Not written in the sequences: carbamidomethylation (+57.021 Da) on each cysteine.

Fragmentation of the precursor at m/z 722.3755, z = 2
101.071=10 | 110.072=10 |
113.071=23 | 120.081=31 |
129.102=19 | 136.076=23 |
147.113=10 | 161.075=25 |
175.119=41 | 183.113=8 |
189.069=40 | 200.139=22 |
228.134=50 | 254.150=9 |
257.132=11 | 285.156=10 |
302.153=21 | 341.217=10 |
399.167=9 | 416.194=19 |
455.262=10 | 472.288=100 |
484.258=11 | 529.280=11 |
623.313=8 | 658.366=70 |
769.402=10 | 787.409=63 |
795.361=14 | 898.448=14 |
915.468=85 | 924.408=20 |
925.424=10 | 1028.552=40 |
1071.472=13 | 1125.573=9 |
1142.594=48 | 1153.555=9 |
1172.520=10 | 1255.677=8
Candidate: GMINLQEWPTVR
Estimated probability: 99%
Modified residues: none
Monoisotopic mass: 1442.7340 Da
Precursor error: +1.7 ppm
Protein match: Alkaline phosphatase (Esi_0016_0048, D7FLI4)
Cleavage: one end was not made by the enzyme
Order not shown by the fragments: G1-M2, P9-V11
Marked peaks: Q immonium at 101.071, a2 at 161.075, y1 at 175.119, b2 at 189.069, IN-CO internal at 200.139, IN internal at 228.134, b3 at 302.153, INL internal at 341.217, b4-NH3 at 399.167, b4 at 416.194, y4-NH3 at 455.262, y4 at 472.288, WPTV internal at 484.258, b5 at 529.280, y5 at 658.366, y6-H2O at 769.402, y6 at 787.409, y7-NH3 at 898.448, y7 at 915.468, y8 at 1028.552, y9-NH3 at 1125.573, y9 at 1142.594, y10 at 1255.677

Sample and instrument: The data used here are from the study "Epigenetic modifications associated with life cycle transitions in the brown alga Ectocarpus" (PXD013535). organism=Ectocarpus siliculosus. Conditions of this sample: strain: Ec32; material: histones from isolated nuclei; extract: acid-extracted histones, SDS-PAGE gel band, protease digest. The proteins were cleaved with trypsin. Fragment spectra were generated by HCD and measured on Q Exactive HF-X.